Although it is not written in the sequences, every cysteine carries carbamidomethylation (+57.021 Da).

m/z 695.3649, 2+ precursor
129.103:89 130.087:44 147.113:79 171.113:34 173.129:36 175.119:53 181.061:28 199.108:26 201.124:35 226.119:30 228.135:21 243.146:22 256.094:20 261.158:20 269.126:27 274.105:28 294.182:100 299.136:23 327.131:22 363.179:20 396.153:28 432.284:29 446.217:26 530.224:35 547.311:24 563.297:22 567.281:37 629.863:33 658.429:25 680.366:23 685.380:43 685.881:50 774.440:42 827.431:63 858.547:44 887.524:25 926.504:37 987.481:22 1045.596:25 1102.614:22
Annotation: 147.113 (y1 +K), 294.182 (y2 +F), 567.281 (y5 +TGD), 680.366 (y6 +L), 827.431 (y7 +F), 926.504 (y8 +V), 199.108 (b2 +TP), 563.297 (b6), 129.103 (y1-H2O), 130.087 (y1-NH3), 446.217 (b5-H2O), 171.113 (a2), 226.119 (internal PAG), 256.094 (internal TGD-H2O), 274.105 (internal TGD), 363.179 (internal PAGH)
Shortlist: {"TPAGHVFLTGDFK": "99%"}
Calculated monoisotopic mass: 1388.7089 Da
Error: +4.6 ppm
Backbone bonds with an ion: 7 of 12
Taxon: Fusobacterium nucleatum
Measured neutral mass: 1388.715 Da
Further peaks fit a co-eluting peptide: EREDSIVTGIIR [z=2] - 175.119 (y1), 530.224 (b4), 658.429 (y6), 858.547 (y8), 987.481 (b9), 1102.614 (y10)

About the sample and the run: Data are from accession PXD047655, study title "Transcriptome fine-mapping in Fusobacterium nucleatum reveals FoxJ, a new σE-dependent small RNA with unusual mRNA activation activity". Origin (species): Fusobacterium nucleatum subsp. nucleatum ATCC 23726. Sample conditions: strain: ATCC 23726; material: cells; genome: NZ_CP028109.1. Cleaved with trypsin. Measured on Orbitrap Fusion (HCD).